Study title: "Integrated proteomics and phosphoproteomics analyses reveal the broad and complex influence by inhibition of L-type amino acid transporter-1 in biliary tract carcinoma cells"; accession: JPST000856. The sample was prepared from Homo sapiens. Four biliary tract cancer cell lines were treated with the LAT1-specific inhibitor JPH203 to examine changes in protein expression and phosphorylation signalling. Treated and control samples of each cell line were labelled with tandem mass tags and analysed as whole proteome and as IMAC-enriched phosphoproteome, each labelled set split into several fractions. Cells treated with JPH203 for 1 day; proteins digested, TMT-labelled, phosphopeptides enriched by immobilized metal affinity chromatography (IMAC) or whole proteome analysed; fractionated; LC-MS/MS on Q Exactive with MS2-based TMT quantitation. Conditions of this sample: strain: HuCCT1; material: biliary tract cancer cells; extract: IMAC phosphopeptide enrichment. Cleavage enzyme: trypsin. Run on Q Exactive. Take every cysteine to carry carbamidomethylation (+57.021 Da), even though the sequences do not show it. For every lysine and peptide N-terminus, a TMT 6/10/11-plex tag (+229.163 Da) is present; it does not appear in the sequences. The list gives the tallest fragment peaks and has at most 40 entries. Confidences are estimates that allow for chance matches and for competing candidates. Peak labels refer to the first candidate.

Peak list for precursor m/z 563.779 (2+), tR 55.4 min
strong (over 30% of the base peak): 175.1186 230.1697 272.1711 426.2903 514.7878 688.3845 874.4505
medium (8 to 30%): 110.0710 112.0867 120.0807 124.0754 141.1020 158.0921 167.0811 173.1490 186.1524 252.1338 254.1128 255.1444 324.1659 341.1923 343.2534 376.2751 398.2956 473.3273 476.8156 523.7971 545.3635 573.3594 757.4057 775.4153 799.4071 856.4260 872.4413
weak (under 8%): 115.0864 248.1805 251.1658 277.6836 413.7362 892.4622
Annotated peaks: 175.1186 y1 | 272.1711 y2 | 426.2903 b2 | 573.3594 b3 | 688.3845 b4 | 158.0921 y1-NH3 | 255.1444 y2-NH3 | 341.1923 y3-H3PO4 | 757.4057 b5-H3PO4 | 398.2956 a2 | 545.3635 a3 | 514.7878 parent-H3PO4++ | 112.0867 R-NH3 immonium | 120.0807 F immonium | 230.1697 intact tag
Putative peptide: PVFDS(+79.97)PR
Confidence: 99%
Mods: phosphorylation on S5 | Elemental formula: C45[13C]4H77N11[15N]O16P | Cleavages seen: 5 of 6 | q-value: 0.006 | Organism: Homo sapiens | Precursor neutral mass: 1125.543 Da | Order not shown by the fragments: P1-V2